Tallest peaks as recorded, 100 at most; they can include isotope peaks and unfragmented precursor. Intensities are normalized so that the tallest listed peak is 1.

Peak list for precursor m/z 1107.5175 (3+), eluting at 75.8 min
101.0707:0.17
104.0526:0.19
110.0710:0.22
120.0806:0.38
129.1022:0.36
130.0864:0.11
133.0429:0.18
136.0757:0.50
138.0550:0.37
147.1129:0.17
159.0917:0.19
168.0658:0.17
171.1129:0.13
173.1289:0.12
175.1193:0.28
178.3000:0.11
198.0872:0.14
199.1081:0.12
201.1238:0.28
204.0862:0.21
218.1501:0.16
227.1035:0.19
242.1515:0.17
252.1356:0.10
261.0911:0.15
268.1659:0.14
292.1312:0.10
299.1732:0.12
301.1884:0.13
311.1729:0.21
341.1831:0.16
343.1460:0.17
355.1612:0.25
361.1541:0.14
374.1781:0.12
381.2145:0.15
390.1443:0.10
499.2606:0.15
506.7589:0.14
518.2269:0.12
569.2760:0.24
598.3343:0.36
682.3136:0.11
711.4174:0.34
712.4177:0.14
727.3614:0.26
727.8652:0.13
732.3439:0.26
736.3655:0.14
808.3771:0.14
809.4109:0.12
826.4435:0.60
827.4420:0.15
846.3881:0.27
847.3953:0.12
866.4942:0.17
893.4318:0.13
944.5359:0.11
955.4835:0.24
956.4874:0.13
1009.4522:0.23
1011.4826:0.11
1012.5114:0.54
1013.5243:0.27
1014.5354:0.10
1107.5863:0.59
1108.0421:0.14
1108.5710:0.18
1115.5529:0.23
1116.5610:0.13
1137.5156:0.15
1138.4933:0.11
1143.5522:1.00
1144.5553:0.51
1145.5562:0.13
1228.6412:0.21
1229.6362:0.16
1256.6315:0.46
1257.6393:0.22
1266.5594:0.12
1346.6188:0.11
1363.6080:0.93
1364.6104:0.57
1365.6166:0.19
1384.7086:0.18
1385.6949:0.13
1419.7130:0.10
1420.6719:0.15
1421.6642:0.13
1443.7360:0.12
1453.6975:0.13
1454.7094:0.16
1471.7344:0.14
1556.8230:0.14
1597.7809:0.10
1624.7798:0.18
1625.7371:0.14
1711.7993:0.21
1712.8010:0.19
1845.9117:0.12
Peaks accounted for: 147.1129 [y1] | 218.1501 [y2] | 381.2145 [y3] | 569.2760 [y5] | 732.3439 [y6] | 846.3881 [y7] | 1009.4522 [y8] | 1137.5156 [y9] | 1266.5594 [y10] | 1363.6080 [y11] | 682.3136 [y11++] | 499.2606 [b4] | 598.3343 [b5] | 711.4174 [b6] | 826.4435 [b7] | 955.4835 [b8] | 1012.5114 [b9] | 506.7589 [b9++] | 1143.5522 [b10] | 1256.6315 [b11] | 1384.7086 [b12] | 1471.7344 [b13] | 736.3655 [b13++] | 129.1022 [y1-H2O] | 130.0864 [y1-NH3] | 201.1238 [y2-NH3] | 809.4109 [b7-NH3] | 1453.6975 [b13-H2O] | 1454.7094 [b13-NH3] | 727.3614 [b13-H2O++] | 1115.5529 [a10] | 1228.6412 [a11] | 1443.7360 [a13] | 199.1081 [PE-CO internal] | 227.1035 [PE internal] | 242.1515 [LQ internal] | 261.0911 [ME internal] | 292.1312 [QY internal] | 355.1612 [PEQ internal] | 374.1781 [LME internal] | 518.2269 [PEQY internal] | 101.0707 [immonium Q] | 104.0526 [immonium M] | 136.0757 [immonium Y] | 712.4177 [b6 13C] | 727.8652 [b13-H2O++ 13C] | 827.4420 [b7 13C] | 847.3953 [y7 13C] | 956.4874 [b8 13C] | 1116.5610 [a10 13C] | 1144.5553 [b10 13C] | 1145.5562 [b10 13C2] | 1229.6362 [a11 13C] | 1257.6393 [b11 13C] | 1364.6104 [y11 13C] | 1365.6166 [y11 13C2]
Potential peptides:
* RDNIVLDEGMLQSLMELPEQYNYGMYAK	90%
Formula: C145H226N36O47S3; Precursor mass error: -7.7 ppm; Matched intensity: 65%; Bond coverage: 20 of 27; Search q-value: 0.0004; Source protein: Complement component C8 alpha chain isoform X1 (C8A, A0A6J2BC92); Position in protein: 308-335; Measured neutral mass: 3319.531 Da

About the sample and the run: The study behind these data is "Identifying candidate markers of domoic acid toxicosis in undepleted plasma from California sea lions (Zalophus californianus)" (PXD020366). The sample material stems from Zalophus californianus. Plasma diluted, reduced (DTT), alkylated (chloroacetamide), LysC/trypsin digested, C18 spin-column cleanup; nanoLC C18 65 min gradient on Orbitrap Fusion Lumos, positive mode, data-dependent HCD, high-resolution MS1 and MS2, label-free MS1 quantification. Sample conditions: material: plasma, undepleted. The digesting enzyme was trypsin. Acquisition was done on Orbitrap Fusion Lumos.